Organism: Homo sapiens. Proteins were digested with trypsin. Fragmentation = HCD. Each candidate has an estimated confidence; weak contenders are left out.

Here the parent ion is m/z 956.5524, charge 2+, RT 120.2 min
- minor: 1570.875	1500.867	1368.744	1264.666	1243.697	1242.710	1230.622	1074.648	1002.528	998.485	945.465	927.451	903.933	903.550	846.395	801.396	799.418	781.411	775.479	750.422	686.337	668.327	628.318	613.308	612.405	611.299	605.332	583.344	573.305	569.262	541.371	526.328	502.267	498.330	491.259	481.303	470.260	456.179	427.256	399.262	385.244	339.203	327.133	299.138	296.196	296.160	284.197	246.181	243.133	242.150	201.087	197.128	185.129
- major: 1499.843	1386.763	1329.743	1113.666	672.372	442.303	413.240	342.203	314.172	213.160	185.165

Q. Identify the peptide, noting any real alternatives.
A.
* VLQ(deam)ALGSEPIQYAVPVVK, very strong

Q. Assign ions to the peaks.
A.
  246.181 y2
  442.303 y4
  541.371 y5
  612.405 y6
  775.479 y7
  1113.666 y10
  1242.710 y11
  1329.743 y12
  1386.763 y13
  1499.843 y14
  750.422 y14(2+)
  1570.875 y15
  213.160 b2
  342.203 b3
  413.240 b4
  526.328 b5
  583.344 b6
  799.418 b8
  1368.744 y13-H2O
  781.411 b8-H2O
  185.165 a2
  385.244 a4
  498.330 a5
  185.129 int(AL)
  197.128 int(VP)
  201.087 int(Q(deam)A)
  242.150 int(IQ)
  243.133 int(LQ(deam))
  296.196 int(VPV)
  314.172 int(LQ(deam)A)
  339.203 int(PIQ)
  427.256 int(LQ(deam)AL)
  502.267 int(PIQY)
  573.305 int(PIQYA)
  672.372 int(PIQYAV)

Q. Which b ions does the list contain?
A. b2, b3, b4, b5, b6 and b8.

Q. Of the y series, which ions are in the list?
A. y2, y4, y5, y6, y7, y10, y11, y12, y13, y14 and y15.

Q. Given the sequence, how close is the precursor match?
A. The expected m/z is 956.5431, making the error +9.7 ppm.